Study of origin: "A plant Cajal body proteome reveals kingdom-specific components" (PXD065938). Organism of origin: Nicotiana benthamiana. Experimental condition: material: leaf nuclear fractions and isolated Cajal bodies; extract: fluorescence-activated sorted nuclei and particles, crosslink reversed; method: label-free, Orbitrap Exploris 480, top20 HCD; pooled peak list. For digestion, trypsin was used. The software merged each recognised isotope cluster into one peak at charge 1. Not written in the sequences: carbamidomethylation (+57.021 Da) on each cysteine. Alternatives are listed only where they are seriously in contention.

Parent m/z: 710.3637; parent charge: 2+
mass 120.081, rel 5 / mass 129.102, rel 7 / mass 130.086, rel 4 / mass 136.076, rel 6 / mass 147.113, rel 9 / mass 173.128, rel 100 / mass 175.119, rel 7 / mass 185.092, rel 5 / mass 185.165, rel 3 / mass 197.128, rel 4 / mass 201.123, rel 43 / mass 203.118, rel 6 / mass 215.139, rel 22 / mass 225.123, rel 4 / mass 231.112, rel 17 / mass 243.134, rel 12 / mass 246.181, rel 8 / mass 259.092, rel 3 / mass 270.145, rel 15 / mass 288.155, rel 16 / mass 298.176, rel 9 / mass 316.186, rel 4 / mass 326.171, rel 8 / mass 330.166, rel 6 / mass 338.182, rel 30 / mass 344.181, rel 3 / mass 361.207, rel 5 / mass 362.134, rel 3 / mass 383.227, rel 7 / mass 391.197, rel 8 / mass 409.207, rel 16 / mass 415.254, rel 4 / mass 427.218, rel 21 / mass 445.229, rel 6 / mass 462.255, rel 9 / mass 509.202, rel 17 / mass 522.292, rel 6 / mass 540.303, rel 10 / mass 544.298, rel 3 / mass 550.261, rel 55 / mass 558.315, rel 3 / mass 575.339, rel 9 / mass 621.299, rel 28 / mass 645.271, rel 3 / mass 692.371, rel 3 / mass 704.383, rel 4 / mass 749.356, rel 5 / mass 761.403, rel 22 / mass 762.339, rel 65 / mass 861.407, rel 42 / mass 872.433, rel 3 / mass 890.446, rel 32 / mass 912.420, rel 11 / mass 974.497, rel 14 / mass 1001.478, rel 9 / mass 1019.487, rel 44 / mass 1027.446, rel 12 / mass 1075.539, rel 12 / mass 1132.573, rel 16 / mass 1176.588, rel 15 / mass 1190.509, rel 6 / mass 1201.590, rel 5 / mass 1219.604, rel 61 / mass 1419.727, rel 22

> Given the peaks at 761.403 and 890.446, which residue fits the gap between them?
The residue mass of glutamate (E) is 129.043, which matches the gap of 129.043.

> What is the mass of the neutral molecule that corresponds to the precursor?
The m/z less the proton mass (1.00728), all multiplied by 2, is 1418.713 Da.

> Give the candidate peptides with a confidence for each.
{"SISLEEGELTDVK": 0.99}

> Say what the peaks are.
129.102 y1-18, 130.086 y1-17, 147.113 y1, 173.128 a2, 197.128 internal LT-18, 201.123 b2, 215.139 internal LT, 225.123 internal LE-18, 243.134 internal LE, 246.181 y2, 259.092 internal EE, 270.145 b3-18, 288.155 b3, 330.166 internal SLE, 344.181 y3-17, 361.207 y3, 383.227 b4-18, 445.229 y4-17, 462.255 y4, 558.315 y5-17, 575.339 y5, 704.383 y6, 761.403 y7, 872.433 y8-18, 890.446 y8, 1001.478 y9-18, 1019.487 y9, 1132.573 y10, 1201.590 y11-18, 1219.604 y11, 1419.727 p

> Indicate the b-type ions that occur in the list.
b2 and b3.

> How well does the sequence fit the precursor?
Calculation gives m/z 710.3643, hence an error of -0.9 ppm.